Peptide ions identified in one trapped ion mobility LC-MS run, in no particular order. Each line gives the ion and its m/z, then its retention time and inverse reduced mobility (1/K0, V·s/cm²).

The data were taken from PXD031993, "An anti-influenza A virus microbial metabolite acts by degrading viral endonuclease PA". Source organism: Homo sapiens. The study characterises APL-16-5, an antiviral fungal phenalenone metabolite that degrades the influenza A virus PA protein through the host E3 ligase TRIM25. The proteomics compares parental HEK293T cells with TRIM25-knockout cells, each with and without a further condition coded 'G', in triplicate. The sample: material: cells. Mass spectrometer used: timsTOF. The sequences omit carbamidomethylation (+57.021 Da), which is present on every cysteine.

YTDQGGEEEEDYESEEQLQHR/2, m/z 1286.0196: 21.2 min, 1/K0 1.257
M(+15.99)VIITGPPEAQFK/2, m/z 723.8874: 45.9 min, 1/K0 1.011
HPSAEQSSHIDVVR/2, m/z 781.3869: 10.1 min, 1/K0 1.077
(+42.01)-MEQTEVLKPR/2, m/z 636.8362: 33.7 min, 1/K0 0.971
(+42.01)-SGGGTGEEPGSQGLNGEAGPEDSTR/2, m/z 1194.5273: 23.3 min, 1/K0 1.234
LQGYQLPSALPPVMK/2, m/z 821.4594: 65.3 min, 1/K0 1.087
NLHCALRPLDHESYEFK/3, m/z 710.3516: 31.4 min, 1/K0 0.952
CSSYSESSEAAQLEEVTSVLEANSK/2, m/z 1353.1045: 75.4 min, 1/K0 1.336
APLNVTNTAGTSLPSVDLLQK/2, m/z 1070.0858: 65.9 min, 1/K0 1.242
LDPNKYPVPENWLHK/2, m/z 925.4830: 45.2 min, 1/K0 1.157
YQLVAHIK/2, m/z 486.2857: 22.3 min, 1/K0 0.862
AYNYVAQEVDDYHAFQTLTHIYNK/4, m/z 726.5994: 69.3 min, 1/K0 0.963
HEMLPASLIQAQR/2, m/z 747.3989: 42.3 min, 1/K0 1.017
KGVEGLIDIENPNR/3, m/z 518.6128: 41.9 min, 1/K0 0.843
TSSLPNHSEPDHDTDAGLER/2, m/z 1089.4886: 13.1 min, 1/K0 1.178
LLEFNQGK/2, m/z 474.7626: 28.8 min, 1/K0 0.820
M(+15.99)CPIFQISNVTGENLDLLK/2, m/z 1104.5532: 79.4 min, 1/K0 1.252
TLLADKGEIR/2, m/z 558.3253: 19.1 min, 1/K0 0.922
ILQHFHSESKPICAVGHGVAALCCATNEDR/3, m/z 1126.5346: 35.6 min, 1/K0 1.177
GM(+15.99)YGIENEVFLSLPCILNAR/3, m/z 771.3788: 87.3 min, 1/K0 1.043
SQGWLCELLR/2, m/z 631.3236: 72.6 min, 1/K0 0.942
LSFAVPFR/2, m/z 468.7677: 61.3 min, 1/K0 0.802
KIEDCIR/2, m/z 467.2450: 9.4 min, 1/K0 0.822
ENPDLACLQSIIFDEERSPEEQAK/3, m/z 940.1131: 75.1 min, 1/K0 1.024
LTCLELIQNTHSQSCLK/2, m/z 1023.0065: 42.4 min, 1/K0 1.270
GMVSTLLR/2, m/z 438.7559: 33.0 min, 1/K0 0.819
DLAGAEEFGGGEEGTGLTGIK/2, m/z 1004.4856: 54.3 min, 1/K0 1.156
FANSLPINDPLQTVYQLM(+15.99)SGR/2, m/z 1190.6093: 71.6 min, 1/K0 1.294
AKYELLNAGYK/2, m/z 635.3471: 28.1 min, 1/K0 0.955
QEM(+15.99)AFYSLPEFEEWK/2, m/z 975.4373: 75.0 min, 1/K0 1.142
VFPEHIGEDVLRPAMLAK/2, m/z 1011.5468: 55.9 min, 1/K0 1.283
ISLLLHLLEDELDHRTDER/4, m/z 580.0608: 77.8 min, 1/K0 0.835
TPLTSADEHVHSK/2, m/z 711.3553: 8.0 min, 1/K0 1.023
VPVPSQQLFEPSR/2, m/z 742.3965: 47.0 min, 1/K0 1.015
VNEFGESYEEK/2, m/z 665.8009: 21.0 min, 1/K0 0.970
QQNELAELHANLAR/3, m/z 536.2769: 35.8 min, 1/K0 0.846
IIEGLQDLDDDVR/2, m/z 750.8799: 53.3 min, 1/K0 1.067
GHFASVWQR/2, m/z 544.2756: 23.5 min, 1/K0 0.881
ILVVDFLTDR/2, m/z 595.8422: 77.2 min, 1/K0 0.926
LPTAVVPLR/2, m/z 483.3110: 44.6 min, 1/K0 0.827